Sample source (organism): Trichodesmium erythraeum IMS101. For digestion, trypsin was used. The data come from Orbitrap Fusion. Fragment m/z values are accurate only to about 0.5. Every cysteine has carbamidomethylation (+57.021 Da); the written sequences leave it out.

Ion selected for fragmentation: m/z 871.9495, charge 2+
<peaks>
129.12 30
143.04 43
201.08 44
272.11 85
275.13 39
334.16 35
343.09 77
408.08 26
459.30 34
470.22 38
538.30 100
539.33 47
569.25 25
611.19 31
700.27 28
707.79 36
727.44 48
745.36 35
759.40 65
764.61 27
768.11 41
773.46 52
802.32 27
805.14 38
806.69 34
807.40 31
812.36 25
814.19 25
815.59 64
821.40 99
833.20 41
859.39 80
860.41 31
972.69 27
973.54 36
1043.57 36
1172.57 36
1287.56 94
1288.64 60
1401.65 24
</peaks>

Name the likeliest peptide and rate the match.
{"AAEAIDEALGGNGDALKK": "99%"}

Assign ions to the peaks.
y1-H2O 129.12
b2 143.04
b3 272.11
y2 275.13
b4 343.09
y4 459.30
b7 700.27
y7 745.36
y8 802.32
y9 859.39
y9 13C 860.41
y11 1043.57
y12 1172.57
y13 1287.56
y13 13C 1288.64